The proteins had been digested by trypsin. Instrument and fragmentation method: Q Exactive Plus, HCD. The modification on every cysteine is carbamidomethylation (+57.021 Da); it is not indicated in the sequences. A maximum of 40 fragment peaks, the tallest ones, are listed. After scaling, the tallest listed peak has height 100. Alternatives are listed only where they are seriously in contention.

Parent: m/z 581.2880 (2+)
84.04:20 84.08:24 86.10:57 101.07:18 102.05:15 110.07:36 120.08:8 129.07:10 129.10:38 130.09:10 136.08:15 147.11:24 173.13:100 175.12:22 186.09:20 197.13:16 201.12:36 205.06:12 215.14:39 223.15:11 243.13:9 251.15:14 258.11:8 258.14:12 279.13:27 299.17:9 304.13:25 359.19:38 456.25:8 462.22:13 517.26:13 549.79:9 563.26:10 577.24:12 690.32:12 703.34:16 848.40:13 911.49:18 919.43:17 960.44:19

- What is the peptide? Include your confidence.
  ELAGTLDGEEK
ID confidence: confident
Not ruled out: none

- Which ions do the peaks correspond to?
  147.11 y(1); 462.22 y(4); 690.32 y(6); 848.40 y(8); 919.43 y(9); 243.13 b(2); 129.10 y(1)-H2O; 130.09 y(1)-NH3; 258.14 y(2)-H2O; 102.05 a(1); 215.14 a(2); 84.04 immonium E-H2O; 84.08 immonium K-NH3; 86.10 immonium L/I

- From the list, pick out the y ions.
  y1, y4, y6, y8 and y9.

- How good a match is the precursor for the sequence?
  The error is +4.6 ppm relative to the theoretical m/z of 581.2853.

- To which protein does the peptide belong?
  Pre-B-cell leukemia transcription factor-interacting protein 1 (Pbxip1, Q3TVI8), residues 51 to 61.

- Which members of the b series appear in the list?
  b2.